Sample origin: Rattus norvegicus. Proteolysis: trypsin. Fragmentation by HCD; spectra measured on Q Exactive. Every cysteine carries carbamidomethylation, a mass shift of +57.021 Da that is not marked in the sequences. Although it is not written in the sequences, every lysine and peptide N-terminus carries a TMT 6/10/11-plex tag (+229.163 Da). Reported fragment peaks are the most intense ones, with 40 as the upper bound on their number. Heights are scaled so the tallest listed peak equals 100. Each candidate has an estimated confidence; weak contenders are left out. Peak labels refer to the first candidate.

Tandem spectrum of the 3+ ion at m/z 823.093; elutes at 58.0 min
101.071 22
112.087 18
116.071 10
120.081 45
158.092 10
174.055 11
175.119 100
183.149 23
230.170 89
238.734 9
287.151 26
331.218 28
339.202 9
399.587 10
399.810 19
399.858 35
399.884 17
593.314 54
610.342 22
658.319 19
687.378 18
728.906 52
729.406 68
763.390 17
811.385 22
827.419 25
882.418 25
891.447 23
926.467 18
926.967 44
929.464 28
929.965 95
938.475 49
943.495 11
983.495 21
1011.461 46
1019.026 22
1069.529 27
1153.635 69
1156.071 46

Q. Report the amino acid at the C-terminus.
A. The residue is arginine (R).

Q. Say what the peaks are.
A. 175.12 (y1) | 687.38 (y6) | 943.50 (y8) | 1153.64 (y10) | 728.91 (y12++) | 331.22 (b1) | 593.31 (b3) | 811.39 (b4) | 882.42 (b5) | 1011.46 (b6) | 926.47 (b13++) | 158.09 (y1-NH3) | 929.46 (y15-NH3++) | 339.20 (internal PIQ) | 101.07 (Imm-Q) | 112.09 (Imm-R-NH3) | 120.08 (Imm-F) | 230.17 (cleaved tag) | 729.41 (y12++ isotope)

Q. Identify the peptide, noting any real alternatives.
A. {"TFDW(+31.99)AEFRPIQQALAQER": "strong, 90%"}

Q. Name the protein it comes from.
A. Myosin phosphatase Rho-interacting protein (Mprip, Q9ERE6), residues 545 to 562.

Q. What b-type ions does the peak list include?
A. b1, b3, b4, b5, b6 and b13.

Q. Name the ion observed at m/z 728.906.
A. The signal at m/z 728.906 is annotated y12++: the last 12 residues (FRPIQQALAQER), charge 2+.

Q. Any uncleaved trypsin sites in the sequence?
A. Missed sites: 0.